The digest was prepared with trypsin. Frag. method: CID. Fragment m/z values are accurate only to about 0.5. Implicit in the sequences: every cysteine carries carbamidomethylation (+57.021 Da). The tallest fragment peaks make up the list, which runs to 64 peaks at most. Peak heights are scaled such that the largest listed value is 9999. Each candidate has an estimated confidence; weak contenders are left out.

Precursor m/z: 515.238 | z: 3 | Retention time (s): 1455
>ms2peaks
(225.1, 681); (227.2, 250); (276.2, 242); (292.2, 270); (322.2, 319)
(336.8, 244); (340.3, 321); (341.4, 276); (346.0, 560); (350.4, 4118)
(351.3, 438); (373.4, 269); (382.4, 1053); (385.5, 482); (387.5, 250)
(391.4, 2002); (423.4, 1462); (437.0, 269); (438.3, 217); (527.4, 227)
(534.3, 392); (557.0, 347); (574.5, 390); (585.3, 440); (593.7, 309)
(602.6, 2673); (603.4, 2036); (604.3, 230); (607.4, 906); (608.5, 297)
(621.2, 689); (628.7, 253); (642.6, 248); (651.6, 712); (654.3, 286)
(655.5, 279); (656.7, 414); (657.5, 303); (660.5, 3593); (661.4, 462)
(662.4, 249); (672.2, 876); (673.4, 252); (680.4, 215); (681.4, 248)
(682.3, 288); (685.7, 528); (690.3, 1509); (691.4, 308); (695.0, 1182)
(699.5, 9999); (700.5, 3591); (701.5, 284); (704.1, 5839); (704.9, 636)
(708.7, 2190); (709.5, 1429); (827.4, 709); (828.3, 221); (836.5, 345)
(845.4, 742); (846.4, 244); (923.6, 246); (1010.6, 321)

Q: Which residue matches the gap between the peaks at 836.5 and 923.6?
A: The separation is 87.1, consistent with serine (S) at residue mass 87.0.

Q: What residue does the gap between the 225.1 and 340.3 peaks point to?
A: Taking the difference yields 115.2, in agreement with aspartate (D), residue mass 115.0.

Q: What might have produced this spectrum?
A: {"HSDGHSSHPEANLR": 0.99}

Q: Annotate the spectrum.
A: 225.1 [b_2] | 340.3 [b_3] | 350.4 [y_6²⁺] | 423.4 [b_8²⁺] | 534.3 [b_5] | 574.5 [y_10²⁺] | 602.6 [y_5 or y_11²⁺] | 621.2 [b_6] | 660.5 [y_12²⁺] | 681.4 [y_6-H2O] | 690.3 [b_7-H2O] | 691.4 [b_7-H2O M+1] | 695.0 [y_13-H2O²⁺] | 699.5 [y_6] | 700.5 [y_6 M+1] | 704.1 [y_13²⁺] | 836.5 [y_7] | 845.4 [b_8] | 846.4 [b_8 M+1] | 923.6 [y_8] | 1010.6 [y_9]

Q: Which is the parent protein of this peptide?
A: Uncharacterized protein (Bd3010, Q6MIY4, Bdellovibrio bacteriovorus), residues 445 to 458.

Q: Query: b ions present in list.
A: b2, b3, b5, b6 and b8.

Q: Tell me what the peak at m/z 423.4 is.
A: That's b_8²⁺ at m/z 423.4, in other words the first 8 residues (HSDGHSSH), charge 2+.